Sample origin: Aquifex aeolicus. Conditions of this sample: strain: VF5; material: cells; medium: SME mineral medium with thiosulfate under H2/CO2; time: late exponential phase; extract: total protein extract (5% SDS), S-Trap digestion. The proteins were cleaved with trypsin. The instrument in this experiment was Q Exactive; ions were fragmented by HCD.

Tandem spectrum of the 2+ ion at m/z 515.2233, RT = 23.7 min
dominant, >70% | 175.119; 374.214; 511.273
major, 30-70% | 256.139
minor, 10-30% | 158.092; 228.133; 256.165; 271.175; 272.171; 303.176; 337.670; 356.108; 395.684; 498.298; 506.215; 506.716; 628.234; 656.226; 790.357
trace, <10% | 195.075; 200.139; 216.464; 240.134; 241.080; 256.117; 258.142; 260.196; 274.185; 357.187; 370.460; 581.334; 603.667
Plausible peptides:
1) [Gln->pyro-Glu]-QEDYHAQR (confident)
Mods: cyclisation to pyroglutamate on the N-terminus; Precursor mass error: +0.8 ppm; Matched intensity: 70%
Peak identities: [(158.092, "y1-NH3"), (175.119, "y1"), (241.080, "b2"), (256.139, "y4++"), (303.176, "y2"), (337.670, "y5++"), (356.108, "b3"), (357.187, "y3-NH3"), (374.214, "y3"), (506.215, "p-H2O++"), (506.716, "p-NH3++"), (511.273, "y4"), (628.234, "a5"), (656.226, "b5")]